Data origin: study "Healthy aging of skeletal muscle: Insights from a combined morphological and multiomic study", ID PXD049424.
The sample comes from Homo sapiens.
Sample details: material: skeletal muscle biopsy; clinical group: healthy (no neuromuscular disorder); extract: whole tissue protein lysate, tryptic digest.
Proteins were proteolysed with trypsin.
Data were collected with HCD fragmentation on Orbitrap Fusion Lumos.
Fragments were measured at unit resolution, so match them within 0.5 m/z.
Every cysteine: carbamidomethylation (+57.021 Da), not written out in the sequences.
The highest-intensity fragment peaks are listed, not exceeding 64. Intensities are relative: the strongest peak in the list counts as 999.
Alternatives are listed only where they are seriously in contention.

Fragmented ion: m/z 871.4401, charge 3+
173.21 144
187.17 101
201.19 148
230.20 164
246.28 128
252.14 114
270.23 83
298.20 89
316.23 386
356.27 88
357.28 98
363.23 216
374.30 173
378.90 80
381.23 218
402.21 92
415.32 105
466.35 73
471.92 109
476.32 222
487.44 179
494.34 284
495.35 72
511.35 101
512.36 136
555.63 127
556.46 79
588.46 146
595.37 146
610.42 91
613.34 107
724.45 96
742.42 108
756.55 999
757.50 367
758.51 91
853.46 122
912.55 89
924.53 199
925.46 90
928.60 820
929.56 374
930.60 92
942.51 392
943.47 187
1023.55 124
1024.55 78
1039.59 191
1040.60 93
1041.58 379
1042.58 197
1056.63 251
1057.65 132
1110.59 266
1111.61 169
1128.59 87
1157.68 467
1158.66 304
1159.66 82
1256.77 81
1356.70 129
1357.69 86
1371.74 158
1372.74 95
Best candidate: EPATITEEAVSIDVTQGDPATLQVK, 0.90
Elemental formula: C112H186N28O43 | Error: -9.3 ppm | Explained intensity: 78% | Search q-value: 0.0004 | Species: Homo sapiens | Observed mass: 2611.298 Da
Identified fragments: 246.28 -> y2, 270.23 -> a3, 298.20 -> b3, 356.27 -> y3-H2O, 357.28 -> y3-NH3, 374.30 -> y3, 378.90 -> y7 2+, 381.23 -> b4-H2O, 487.44 -> y4, 494.34 -> b5-H2O, 495.35 -> b5-H2O 13C, 512.36 -> b5, 588.46 -> y5, 595.37 -> b6-H2O, 613.34 -> b6, 724.45 -> b7-H2O, 742.42 -> b7, 756.55 -> y7, 757.50 -> y7 13C, 853.46 -> b8-H2O or y8-H2O, 924.53 -> b9-H2O, 925.46 -> b9-H2O 13C, 928.60 -> y9, 929.56 -> y9 13C, 942.51 -> b9, 943.47 -> b9 13C, 1023.55 -> b10-H2O, 1024.55 -> b10-H2O 13C, 1039.59 -> y10-NH3, 1040.60 -> y10-NH3 13C, 1041.58 -> b10, 1042.58 -> b10 13C, 1056.63 -> y10, 1057.65 -> y10 13C, 1110.59 -> b11-H2O, 1111.61 -> b11-H2O 13C, 1128.59 -> b11, 1157.68 -> y11, 1158.66 -> y11 13C, 1256.77 -> y12, 1356.70 -> b13, 1357.69 -> b13 13C, 1371.74 -> y13, 1372.74 -> y13 13C